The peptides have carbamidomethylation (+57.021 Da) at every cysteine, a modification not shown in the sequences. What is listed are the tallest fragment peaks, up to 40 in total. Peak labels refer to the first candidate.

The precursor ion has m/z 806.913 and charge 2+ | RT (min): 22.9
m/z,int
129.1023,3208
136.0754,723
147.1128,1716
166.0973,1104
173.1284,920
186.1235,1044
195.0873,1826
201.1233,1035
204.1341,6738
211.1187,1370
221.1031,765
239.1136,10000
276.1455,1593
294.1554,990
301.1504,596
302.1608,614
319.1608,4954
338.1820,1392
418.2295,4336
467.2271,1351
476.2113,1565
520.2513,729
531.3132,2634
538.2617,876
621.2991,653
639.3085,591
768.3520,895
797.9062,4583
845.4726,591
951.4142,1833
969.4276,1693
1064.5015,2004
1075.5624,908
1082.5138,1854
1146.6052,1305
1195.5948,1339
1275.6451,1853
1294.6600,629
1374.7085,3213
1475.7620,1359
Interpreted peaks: 147.11 = y1 | 204.13 = y2 | 319.16 = y3 | 418.23 = y4 | 531.31 = y5 | 845.47 = y8 | 1075.56 = y10 | 1146.61 = y11 | 1275.65 = y12 | 1374.71 = y13 | 1475.76 = y14 | 239.11 = b2 | 338.18 = b3 | 467.23 = b4 | 538.26 = b5 | 639.31 = b6 | 768.35 = b7 | 969.43 = b9 | 1082.51 = b10 | 1195.59 = b11 | 1294.66 = b12 | 129.10 = y1-H2O | 186.12 = y2-H2O | 301.15 = y3-H2O | 221.10 = b2-H2O | 520.25 = b5-H2O | 621.30 = b6-H2O | 951.41 = b9-H2O | 476.21 = b9-H2O 2+ | 1064.50 = b10-H2O | 211.12 = a2 | 797.91 = precursor-H2O 2+ | 173.13 = int TV-CO | 201.12 = int TV
Proposed peptides: {"HTVEATENSIIVDGK": "almost certain"}
PTMs: none
Chemical formula: C68H113N19O26
Theoretical neutral mass: 1611.8104 Da
Share of listed intensity explained: 91%

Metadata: Enzymatic digestion was performed using trypsin. Spectra from Q Exactive HF.